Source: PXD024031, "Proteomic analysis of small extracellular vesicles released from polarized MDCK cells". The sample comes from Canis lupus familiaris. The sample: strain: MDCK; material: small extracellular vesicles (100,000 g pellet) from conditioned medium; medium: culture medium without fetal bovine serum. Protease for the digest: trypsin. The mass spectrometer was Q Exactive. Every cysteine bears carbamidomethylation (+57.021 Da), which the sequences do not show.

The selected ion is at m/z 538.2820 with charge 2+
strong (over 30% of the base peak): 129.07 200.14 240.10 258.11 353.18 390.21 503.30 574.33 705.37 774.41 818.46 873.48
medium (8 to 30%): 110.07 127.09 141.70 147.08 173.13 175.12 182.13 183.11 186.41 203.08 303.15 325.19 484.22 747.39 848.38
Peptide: EQIMALSQR [0.99]
Modified residues: none; Theoretical neutral mass: 1074.5492 Da; Bond coverage: 6 of 8; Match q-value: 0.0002; Source protein: Dystroglycan 1 (DAG1, Q9TSZ6); Protein positions: 669-677; Residues whose order the peaks leave open: E1-Q2, S7-Q8
Labelled peaks: 705.37 [y6], 574.33 [y5], 818.46 [y7], 353.18 [b3-H2O], 240.10 [b2-H2O], 503.30 [y4], 390.21 [y3], 258.11 [b2], 203.08 [int(MA)], 175.12 [y1], 484.22 [b4-H2O]